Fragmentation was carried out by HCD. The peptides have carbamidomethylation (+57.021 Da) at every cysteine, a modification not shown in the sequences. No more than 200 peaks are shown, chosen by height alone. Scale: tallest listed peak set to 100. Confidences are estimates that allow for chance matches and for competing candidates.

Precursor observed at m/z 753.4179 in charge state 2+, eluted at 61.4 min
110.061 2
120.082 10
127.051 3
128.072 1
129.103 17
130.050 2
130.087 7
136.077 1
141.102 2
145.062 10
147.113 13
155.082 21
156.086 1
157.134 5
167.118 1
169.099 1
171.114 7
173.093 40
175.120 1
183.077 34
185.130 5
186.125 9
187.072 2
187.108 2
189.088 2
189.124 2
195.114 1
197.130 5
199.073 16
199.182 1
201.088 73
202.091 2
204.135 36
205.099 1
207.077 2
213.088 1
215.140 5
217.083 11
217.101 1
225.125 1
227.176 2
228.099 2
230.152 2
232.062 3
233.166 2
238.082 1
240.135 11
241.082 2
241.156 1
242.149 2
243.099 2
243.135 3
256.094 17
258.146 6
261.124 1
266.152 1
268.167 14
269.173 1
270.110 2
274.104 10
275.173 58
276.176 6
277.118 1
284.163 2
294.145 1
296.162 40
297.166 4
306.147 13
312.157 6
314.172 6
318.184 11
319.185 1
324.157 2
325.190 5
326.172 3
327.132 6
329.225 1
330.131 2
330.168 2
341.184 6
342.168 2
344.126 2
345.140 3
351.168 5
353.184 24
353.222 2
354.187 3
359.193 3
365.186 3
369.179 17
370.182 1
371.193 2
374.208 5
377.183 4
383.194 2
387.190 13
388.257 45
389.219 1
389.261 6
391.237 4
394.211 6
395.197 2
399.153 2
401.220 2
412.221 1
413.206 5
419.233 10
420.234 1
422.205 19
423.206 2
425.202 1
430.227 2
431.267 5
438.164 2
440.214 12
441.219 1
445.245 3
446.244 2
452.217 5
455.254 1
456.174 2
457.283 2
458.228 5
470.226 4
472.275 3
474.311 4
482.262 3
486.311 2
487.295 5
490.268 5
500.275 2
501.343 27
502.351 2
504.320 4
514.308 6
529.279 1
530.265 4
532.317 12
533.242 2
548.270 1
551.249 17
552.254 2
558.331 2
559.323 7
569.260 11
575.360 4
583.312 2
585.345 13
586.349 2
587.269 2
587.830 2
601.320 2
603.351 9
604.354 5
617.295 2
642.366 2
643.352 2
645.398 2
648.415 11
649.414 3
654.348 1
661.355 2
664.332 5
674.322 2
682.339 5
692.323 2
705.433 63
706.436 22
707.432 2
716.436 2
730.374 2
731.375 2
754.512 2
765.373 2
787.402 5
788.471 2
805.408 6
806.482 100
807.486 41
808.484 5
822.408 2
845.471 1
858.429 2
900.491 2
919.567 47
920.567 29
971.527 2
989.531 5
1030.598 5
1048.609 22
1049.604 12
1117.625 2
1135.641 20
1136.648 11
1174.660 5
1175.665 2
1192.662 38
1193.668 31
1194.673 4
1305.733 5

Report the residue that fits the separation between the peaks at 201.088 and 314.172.
The residue mass of leucine or isoleucine (L/I) is 113.084, which matches the gap of 113.084.

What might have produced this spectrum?
Q(+0.98)ALGSEITGFLLAGK 0.99

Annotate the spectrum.
F immonium = 120.082, internal GS-H2O = 127.051, y1-H2O = 129.103, y1-NH3 = 130.087, internal GS = 145.062, y1 = 147.113, internal AL-CO = 157.134, internal LG = 171.114, a2 = 173.093, b2-H2O = 183.077, internal AL = 185.130, y2-H2O = 186.125, y2-NH3 = 187.108, internal SE-CO = 189.088, internal IT-H2O = 197.130, internal SE-H2O = 199.073, internal LL-CO = 199.182, b2 = 201.088, b2 13C = 202.091, y2 = 204.135, internal GF = 205.099, internal IT = 215.140, internal SE = 217.083, internal EI-H2O = 225.125, internal LL = 227.176, internal ALG = 242.149, internal EI = 243.135, internal GSE-H2O = 256.094, y3-NH3 = 258.146, internal GSE = 274.104, y3 = 275.173, y3 13C = 276.176, b3-H2O = 296.162, b3-H2O 13C = 297.166, internal TGF = 306.147, internal SEI-H2O = 312.157, b3 = 314.172, internal GFL = 318.184, internal GFL 13C = 319.185, internal SEI = 330.168, b4-H2O = 353.184, y7 2+ = 353.222, b4-H2O 13C = 354.187, b4 = 371.193, internal LGSE = 387.190, y4 = 388.257, y4 13C = 389.261, internal ITGF = 419.233, internal ITGF 13C = 420.234, internal GFLL = 431.267, b5-H2O = 440.214, b5-H2O 13C = 441.219, b5 = 458.228, y5 = 501.343, y5 13C = 502.351, y11-H2O 2+ = 559.323, b6-H2O = 569.260, b6 = 587.269, y12-H2O 2+ = 587.830, y6 = 648.415, y6 13C = 649.414, b7-H2O = 682.339, y7 = 705.433, y7 13C = 706.436, y8-H2O = 788.471, y8 = 806.482, y8 13C = 807.486, y8 13C2 = 808.484, b9 = 858.429, y9 = 919.567, y9 13C = 920.567, y10-H2O = 1030.598, y10 = 1048.609, y10 13C = 1049.604, y11-H2O = 1117.625, y11 = 1135.641, y11 13C = 1136.648, y12-H2O = 1174.660, y12-H2O 13C = 1175.665, y12 = 1192.662, y12 13C = 1193.668, y12 13C2 = 1194.673